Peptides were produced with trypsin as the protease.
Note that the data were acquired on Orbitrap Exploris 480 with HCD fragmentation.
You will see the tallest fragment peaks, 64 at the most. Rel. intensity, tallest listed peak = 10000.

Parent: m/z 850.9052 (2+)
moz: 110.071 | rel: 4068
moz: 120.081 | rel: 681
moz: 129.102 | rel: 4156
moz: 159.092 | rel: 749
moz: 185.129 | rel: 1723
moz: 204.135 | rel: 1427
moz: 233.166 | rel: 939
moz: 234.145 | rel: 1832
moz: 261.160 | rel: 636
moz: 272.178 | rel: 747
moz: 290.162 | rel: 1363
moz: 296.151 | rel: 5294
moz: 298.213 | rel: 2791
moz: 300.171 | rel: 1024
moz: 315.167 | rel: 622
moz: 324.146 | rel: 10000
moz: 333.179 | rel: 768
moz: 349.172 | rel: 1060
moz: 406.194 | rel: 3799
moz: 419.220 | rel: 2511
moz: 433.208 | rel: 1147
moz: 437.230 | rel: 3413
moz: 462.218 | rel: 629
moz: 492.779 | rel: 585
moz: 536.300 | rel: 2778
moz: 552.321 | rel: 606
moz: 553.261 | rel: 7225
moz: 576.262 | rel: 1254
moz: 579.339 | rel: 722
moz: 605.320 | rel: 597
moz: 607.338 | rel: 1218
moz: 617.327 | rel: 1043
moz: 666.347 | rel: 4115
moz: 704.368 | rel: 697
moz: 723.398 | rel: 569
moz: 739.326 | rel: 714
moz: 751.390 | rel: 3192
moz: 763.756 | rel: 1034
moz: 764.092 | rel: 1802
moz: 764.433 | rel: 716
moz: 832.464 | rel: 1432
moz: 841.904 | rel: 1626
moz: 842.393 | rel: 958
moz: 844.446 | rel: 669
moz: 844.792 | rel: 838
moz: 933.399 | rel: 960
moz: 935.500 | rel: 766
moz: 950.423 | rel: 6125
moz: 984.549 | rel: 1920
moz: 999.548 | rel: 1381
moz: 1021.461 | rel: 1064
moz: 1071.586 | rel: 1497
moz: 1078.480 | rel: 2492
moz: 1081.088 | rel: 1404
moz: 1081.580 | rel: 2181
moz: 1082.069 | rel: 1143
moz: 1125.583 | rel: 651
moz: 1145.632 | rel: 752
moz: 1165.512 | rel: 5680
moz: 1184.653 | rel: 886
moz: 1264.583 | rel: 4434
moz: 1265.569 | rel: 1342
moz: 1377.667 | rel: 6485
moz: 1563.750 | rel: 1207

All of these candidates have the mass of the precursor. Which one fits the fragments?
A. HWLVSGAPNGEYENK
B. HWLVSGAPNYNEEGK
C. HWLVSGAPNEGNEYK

B fits best.

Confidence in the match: 0.99
Assignments:
324.146 → b2
1377.667 → y13
950.423 → y8
1165.512 → y11
296.151 → a2
1264.583 → y12
129.102 → y1-H2O
110.071 → H immonium
437.230 → b3
751.390 → b7
536.300 → b4
419.220 → b3-H2O
1078.480 → y10
841.904 → prec-H2O²⁺
204.135 → y2
576.262 → y5
1563.750 → y14
1021.461 → y9
300.171 → internal WL
933.399 → y8-NH3
842.393 → prec-NH3²⁺
333.179 → y3
159.092 → W immonium
272.178 → internal WL-CO
739.326 → y6
462.218 → y4
315.167 → y3-H2O
605.320 → b5-H2O
723.398 → a7